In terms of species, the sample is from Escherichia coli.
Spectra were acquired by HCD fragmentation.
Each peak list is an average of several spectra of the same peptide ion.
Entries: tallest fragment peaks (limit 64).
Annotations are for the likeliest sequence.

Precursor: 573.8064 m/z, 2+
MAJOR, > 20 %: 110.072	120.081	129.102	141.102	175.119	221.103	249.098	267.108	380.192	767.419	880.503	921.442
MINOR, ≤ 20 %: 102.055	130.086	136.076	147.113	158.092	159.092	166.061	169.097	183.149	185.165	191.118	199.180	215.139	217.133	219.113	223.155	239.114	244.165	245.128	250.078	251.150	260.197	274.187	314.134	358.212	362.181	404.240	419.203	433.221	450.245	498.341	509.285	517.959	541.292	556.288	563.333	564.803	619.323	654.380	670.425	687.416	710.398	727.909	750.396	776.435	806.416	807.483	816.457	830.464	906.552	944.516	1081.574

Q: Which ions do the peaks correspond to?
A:
* 102.055 = a_1+
* 110.072 = imm. H
* 120.081 = imm. F
* 158.092 = y_1-NH3+
* 175.119 = y_1+
* 219.113 = b_4++
* 223.155 = HI-CO internal
* 239.114 = a_2+
* 249.098 = b_2-H2O+
* 251.150 = HI internal
* 267.108 = b_2+
* 362.181 = b_3-H2O+
* 380.192 = b_3+
* 419.203 = b_4-H2O+
* 433.221 = y_3-NH3+
* 450.245 = y_3+
* 509.285 = y_8++
* 563.333 = y_4+
* 564.803 = p-H2O++
* 710.398 = y_5+
* 750.396 = y_6-NH3+
* 767.419 = y_6+
* 880.503 = y_7+

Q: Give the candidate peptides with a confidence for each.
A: EHIGFIFQR
Confidence in the match: 0.99

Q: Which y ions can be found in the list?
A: y1, y3, y4, y5, y6, y7 and y8.

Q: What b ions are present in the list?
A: b2, b3 and b4.

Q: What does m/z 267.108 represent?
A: That peak, m/z 267.108, is b_2+: the first 2 residues (EH), charge 1+.